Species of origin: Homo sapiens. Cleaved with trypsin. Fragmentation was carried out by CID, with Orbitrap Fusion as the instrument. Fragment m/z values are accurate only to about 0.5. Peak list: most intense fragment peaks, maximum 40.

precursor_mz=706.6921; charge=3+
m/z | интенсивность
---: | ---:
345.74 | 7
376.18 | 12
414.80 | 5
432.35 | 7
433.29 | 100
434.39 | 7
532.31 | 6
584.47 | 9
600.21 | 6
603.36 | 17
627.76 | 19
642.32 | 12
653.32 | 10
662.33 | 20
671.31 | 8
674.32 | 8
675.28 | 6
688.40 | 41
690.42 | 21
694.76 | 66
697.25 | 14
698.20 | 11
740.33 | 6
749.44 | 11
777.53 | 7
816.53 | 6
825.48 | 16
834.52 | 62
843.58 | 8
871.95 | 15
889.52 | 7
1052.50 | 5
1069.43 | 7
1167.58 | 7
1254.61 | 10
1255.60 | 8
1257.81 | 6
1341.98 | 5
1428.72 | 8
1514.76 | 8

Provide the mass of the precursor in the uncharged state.
2117.054 Da, from (m/z − 1.00728) × 3.

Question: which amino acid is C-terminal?
Lysine (K).

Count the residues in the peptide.
Peptide length = 15 residues.

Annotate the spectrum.
376.18,y1 +K(tmt)
433.29,y2 +G
603.36,y3 +K(ac)
690.42,y4 +S
345.74,y4(2+)
777.53,y5 +S
600.21,b3 +(tmt)-QIE
889.52,b6 +SSD
1052.50,b7 +Y
1167.58,b8 +D
584.47,b8(2+)
1254.61,b9 +S
627.76,b9(2+)
671.31,b10(2+) +S
1428.72,b11 +S
843.58,b13(2+) +SK(ac)
662.33,b10-H2O(2+)
749.44,b12-H2O(2+)
834.52,b13-H2O(2+)
871.95,b14(2+) or y14-H2O(2+)
434.39,y2 isotope
1255.60,b9 isotope

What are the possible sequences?
- (tmt)-QIESSDYDSSSSK(ac)GK(tmt) (almost certain, 99%)

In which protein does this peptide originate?
Inhibitor of growth protein 4 (ING4, Q9UNL4), residues 115 to 129.

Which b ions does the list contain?
b3, b6, b7, b8, b9, b10, b11 and b13.

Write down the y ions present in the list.
y1, y2, y3, y4 and y5.

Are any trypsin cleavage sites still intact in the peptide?
No missed cleavages.